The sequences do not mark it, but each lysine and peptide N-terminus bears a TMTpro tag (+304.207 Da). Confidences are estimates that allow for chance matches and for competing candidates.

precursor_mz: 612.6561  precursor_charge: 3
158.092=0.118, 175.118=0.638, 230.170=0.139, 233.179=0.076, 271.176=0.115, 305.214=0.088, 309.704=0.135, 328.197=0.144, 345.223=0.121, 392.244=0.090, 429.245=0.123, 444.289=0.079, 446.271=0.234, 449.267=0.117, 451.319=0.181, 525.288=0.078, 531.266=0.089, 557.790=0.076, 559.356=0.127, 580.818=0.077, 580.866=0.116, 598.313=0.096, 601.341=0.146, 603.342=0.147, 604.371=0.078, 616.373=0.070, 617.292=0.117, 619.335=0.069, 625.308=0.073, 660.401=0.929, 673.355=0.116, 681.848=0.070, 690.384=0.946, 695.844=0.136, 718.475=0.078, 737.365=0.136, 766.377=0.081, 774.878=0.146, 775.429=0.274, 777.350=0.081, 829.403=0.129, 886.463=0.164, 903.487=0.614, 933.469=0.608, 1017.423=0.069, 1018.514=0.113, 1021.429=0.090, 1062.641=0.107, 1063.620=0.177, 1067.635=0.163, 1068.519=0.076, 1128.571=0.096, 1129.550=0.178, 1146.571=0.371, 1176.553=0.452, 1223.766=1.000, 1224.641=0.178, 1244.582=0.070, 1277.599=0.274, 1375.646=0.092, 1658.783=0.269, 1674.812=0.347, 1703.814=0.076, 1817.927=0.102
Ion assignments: 175.118 [y1], 345.223 [y3], 446.271 [y4], 559.356 [y5], 660.401 [y6], 775.429 [y7], 903.487 [y8], 1018.514 [y9], 1146.571 [y10], 1375.646 [y12], 690.384 [b3], 933.469 [b5], 531.266 [b6^2], 1176.553 [b7], 1277.599 [b8], 695.844 [b9^2], 774.878 [b11^2], 158.092 [y1-17], 271.176 [y2-17], 328.197 [y3-17], 429.245 [y4-17], 886.463 [y8-17], 1128.571 [y10-18], 1129.550 [y10-17], 1244.582 [y11-17], 673.355 [b3-17], 737.365 [b10-18^2], 305.214 [intact tag]
Putative peptide: RNDQDQDTITGLR
Conf.: confident
Chemical formula: C68[13C]7H127N23[15N]2O28; Theoretical neutral mass: 1834.9458 Da; Precursor error: +0.4 ppm; Explained intensity: 60%; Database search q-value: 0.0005; Measured neutral mass: 1834.946 Da; Order not shown by the fragments: N2-D3

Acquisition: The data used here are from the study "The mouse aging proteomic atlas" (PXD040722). The sample was prepared from Mus musculus. Sample conditions: strain: C57BL/6J; genotype: wild type; mixed in run: ages 6, 15, 24 and 30 months. For digestion, trypsin was used. Analysis was carried out on Orbitrap Fusion Lumos.